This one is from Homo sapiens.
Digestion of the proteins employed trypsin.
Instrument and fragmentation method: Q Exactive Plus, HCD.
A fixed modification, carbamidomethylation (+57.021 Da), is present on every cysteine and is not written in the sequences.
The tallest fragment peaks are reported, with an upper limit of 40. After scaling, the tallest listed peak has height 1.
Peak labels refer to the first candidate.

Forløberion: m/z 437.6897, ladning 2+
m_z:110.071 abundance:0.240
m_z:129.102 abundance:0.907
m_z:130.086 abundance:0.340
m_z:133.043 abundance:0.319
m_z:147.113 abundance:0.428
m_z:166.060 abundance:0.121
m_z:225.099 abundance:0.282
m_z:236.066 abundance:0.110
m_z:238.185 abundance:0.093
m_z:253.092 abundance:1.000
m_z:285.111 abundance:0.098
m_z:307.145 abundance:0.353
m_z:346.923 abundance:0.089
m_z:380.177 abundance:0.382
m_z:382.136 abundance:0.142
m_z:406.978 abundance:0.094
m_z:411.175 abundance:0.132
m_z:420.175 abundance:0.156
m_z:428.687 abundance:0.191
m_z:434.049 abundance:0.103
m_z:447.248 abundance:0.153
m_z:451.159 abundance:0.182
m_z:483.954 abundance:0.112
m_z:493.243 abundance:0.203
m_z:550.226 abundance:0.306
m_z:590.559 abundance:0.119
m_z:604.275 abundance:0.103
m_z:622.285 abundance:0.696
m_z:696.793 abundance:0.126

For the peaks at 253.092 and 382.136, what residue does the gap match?
Gap: 129.044 | Match: glutamate (E) | Residue mass: 129.043

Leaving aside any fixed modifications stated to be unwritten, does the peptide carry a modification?
No, there is none to report.

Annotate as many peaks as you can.
147.11 -> y1 +K | 307.15 -> y2 +C | 493.24 -> y4 +SV | 622.29 -> y5 +E | 380.18 -> y6(2+) +H | 253.09 -> b2 +DH | 382.14 -> b3 +E | 129.10 -> y1-H2O | 130.09 -> y1-NH3 | 604.28 -> y5-H2O | 451.16 -> b4-H2O | 550.23 -> b5-H2O | 225.10 -> a2 | 428.69 -> precursor-H2O(2+) | 110.07 -> imm H | 133.04 -> imm C(cam)

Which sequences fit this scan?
{"DHESVCK": "99%"}

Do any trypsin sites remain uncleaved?
None were missed.

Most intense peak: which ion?
You are looking at b2 at m/z 253.092, which corresponds to the first 2 residues (DH), charge 1+.

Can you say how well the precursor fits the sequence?
By calculation the m/z is 437.6898, which means an error of -0.3 ppm.

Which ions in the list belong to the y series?
y1, y2, y4, y5 and y6.